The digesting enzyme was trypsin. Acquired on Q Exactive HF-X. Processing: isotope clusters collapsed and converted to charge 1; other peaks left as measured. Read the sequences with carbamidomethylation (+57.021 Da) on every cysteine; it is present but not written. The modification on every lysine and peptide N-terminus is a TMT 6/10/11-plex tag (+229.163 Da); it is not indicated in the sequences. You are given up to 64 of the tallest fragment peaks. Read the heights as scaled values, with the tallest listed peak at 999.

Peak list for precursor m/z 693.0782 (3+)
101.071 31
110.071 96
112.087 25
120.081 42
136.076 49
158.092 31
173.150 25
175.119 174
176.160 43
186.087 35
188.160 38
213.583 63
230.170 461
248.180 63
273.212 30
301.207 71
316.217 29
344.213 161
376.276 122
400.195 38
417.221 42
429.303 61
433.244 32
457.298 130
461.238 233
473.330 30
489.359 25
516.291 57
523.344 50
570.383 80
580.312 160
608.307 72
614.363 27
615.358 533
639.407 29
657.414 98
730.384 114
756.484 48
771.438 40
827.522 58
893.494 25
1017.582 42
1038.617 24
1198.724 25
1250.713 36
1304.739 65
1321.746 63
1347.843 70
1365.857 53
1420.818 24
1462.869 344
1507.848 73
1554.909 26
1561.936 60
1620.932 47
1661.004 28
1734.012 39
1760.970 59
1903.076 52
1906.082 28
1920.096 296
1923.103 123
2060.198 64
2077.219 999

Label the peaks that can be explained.
ion	m/z
y1	175.12
y4	417.22
y5	516.29
y6	615.36
y7	730.38
y9	1250.71
y10	1321.75
y11	1420.82
y12	1507.85
y13	1620.93
y14	1734.01
b1	344.21
b2	457.30
b3	570.38
b4	657.41
b5	756.48
b6	827.52
b8	1347.84
b9	1462.87
b10	1561.94
b11	1661.00
y1-NH3	158.09
y4-NH3	400.20
b4-H2O	639.41
a1	316.22
a2	429.30
precursor	2077.22
int GQ	186.09
immonium Q	101.07
immonium R-NH3	112.09
immonium Y	136.08
intact tag	230.17

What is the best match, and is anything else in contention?
NLLSVAYKN[+0.9840]VVGGQR 0.99

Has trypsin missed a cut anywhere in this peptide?
Uncut after K8; total 1.

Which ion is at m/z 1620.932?
The signal at m/z 1620.932 corresponds to y13, namely the last 13 residues (LSVAYKNVVGGQR), charge 1+.

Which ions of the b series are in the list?
b1, b2, b3, b4, b5, b6, b8, b9, b10 and b11.